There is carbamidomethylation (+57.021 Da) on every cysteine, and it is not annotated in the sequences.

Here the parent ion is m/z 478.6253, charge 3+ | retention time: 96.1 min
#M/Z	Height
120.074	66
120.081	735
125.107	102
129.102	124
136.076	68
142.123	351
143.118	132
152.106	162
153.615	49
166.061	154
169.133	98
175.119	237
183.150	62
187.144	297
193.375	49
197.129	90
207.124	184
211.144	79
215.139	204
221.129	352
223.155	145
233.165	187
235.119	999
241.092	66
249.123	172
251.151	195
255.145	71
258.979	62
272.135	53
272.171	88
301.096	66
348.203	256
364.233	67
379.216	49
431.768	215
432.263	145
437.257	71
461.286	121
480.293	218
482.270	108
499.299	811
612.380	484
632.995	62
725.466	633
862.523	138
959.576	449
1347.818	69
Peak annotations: 175.119: y1, 499.299: y4, 612.380: y5, 725.466: y6, 862.523: y7, 431.768: y7^2+, 959.576: y8, 480.293: y8^2+, 215.139: b2, 272.135: y2-NH3, 482.270: y4-NH3, 197.129: b2-H2O, 187.144: a2, 183.150: internal IP-CO, 207.124: internal PH-CO, 211.144: internal IP, 221.129: internal TF-CO, 223.155: internal HL-CO, 235.119: internal PH, 249.123: internal TF, 251.151: internal HL, 348.203: internal IPH, 364.233: internal HLI, 461.286: internal IPHL, 120.081: immonium F
Suggested sequence: LTFIPHLIPINR [99%]
Precursor error: -1.0 ppm | Matched intensity: 76% | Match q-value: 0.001 | Precursor neutral mass: 1432.854 Da | Residues whose order the peaks leave open: L1-T2, F3-I4, P9-N11

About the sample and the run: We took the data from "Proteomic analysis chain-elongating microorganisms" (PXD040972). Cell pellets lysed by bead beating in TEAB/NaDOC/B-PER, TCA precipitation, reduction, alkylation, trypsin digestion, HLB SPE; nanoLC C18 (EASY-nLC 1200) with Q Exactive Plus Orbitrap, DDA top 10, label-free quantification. Conditions of this sample: organism: Clostridium kluyveri-dominated enrichment culture; material: cell pellet; medium: mineral medium. enzyme=trypsin. The spectra were recorded with HCD fragmentation.